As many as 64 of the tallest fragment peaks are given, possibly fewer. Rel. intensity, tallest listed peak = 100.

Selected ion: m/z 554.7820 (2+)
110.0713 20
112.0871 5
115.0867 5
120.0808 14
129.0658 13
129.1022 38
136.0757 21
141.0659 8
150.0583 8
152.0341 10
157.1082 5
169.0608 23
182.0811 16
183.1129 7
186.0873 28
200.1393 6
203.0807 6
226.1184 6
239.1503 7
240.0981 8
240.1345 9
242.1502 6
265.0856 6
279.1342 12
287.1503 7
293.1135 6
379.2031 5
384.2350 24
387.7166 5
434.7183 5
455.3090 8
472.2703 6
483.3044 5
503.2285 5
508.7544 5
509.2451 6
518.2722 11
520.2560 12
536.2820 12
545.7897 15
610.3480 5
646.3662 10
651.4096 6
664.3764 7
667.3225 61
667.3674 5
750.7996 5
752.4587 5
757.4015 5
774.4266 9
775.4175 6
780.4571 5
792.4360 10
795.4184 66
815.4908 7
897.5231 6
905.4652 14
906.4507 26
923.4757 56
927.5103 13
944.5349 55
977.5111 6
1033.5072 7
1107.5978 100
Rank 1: GQQKFRVDM [almost certain, 99%]
Formula: C47H77N15O14S
Calculated mass: 1107.5495 Da
Intensity explained: 36%
Cleavages seen: 6 of 8
From protein: Fos-related antigen 2 (FOSL2, P15408)
Position in protein: 32-40
Organism: Homo sapiens
Residues whose order the peaks leave open: G1-Q2, R6-V7
Interpreted peaks:
- 150.0583: y1
- 265.0856: y2
- 520.2560: y4
- 667.3225: y5
- 795.4184: y6
- 923.4757: y7
- 186.0873: b2
- 503.2285: y4-NH3
- 905.4652: y7-H2O
- 906.4507: y7-NH3
- 169.0608: b2-NH3
- 518.2722: int. FRVD
- 112.0871: Imm-R-NH3
- 120.0808: Imm-F

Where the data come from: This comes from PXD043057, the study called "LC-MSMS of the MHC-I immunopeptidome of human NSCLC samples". This one is from Homo sapiens. Note that the peptides were measured with no protease digestion. The experiment used orbitrap as its mass spectrometer.